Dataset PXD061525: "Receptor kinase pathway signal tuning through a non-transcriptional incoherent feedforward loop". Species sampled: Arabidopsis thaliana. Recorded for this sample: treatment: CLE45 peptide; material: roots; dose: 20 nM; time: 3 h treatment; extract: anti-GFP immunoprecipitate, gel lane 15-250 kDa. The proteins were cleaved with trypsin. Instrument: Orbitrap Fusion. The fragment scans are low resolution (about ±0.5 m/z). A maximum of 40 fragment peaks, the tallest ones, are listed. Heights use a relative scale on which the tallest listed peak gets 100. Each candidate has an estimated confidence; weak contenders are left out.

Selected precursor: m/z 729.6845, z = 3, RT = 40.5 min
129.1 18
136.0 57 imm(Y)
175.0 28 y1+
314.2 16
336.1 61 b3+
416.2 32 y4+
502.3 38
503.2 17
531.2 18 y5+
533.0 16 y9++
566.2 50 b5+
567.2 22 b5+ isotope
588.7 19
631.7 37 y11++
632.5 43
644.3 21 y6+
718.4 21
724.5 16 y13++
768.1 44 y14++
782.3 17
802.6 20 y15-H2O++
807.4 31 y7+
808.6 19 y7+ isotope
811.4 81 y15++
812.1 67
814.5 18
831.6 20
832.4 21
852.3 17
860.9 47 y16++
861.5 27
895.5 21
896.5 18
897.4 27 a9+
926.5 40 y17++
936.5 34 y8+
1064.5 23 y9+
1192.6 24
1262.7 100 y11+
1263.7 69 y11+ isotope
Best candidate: DGYMVSSGQPTKEYIDAAVR, almost certain
Modifications: none
Elemental formula: C94H147N25O33S
Calculated monoisotopic mass: 2186.0314 Da
Error: +0.1 ppm
Share of listed intensity explained: 68%
Backbone bonds with an ion: 13 of 19
Observed mass: 2186.032 Da